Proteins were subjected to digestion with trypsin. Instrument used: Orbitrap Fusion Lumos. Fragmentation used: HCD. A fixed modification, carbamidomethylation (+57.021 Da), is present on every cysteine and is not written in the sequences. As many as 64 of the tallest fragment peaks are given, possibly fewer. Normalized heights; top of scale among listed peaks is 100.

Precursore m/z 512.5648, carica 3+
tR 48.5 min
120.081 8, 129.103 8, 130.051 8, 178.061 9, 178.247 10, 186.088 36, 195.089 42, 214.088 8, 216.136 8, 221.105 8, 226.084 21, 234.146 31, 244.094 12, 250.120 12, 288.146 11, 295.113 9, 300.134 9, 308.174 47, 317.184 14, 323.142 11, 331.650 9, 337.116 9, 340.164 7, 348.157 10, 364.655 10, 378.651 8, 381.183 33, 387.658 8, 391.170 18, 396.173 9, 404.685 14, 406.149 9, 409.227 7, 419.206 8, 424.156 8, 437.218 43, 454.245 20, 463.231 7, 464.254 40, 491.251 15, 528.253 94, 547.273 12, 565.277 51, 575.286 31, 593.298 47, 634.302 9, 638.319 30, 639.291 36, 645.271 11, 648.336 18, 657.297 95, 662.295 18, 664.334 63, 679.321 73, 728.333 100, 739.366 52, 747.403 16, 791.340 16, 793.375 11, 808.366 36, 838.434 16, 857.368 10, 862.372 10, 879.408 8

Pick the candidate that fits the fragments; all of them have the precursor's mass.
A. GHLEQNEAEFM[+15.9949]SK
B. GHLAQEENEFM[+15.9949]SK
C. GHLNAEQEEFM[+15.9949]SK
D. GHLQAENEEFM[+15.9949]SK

Answer: A (GHLEQNEAEFM[+15.9949]SK). Ion types: b and y; matched: 14 for A, 7 for B, 7 for C and 7 for D.

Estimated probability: 99%
Explained peaks:
immonium F: 120.081
y1-H2O+: 129.103
b2+: 195.089
y2-H2O+: 216.136
NE-H2O internal: 226.084
y2+: 234.146
NE internal: 244.094
FM[+15.9949] internal: 295.113
b3+: 308.174
y3-CH4SO+: 317.184
b6-NH3++: 331.650
b6++: 340.164
AEF internal: 348.157
y3+: 381.183
b7-NH3++: 396.173
b7++: 404.685
EFM[+15.9949]-H2O internal: 406.149
b4-H2O+: 419.206
EFM[+15.9949] internal: 424.156
b4+: 437.218
y4-CH4SO+: 464.254
y4+: 528.253
b5+: 565.277
y5-CH4SO+: 593.298
y5-H2O+: 639.291
y5+: 657.297
b6-NH3+: 662.295
y6-CH4SO+: 664.334
b6+: 679.321
y6+: 728.333
b7-NH3+: 791.340
y7-CH4SO+: 793.375
b7+: 808.366
b8-NH3+: 862.372
b8+: 879.408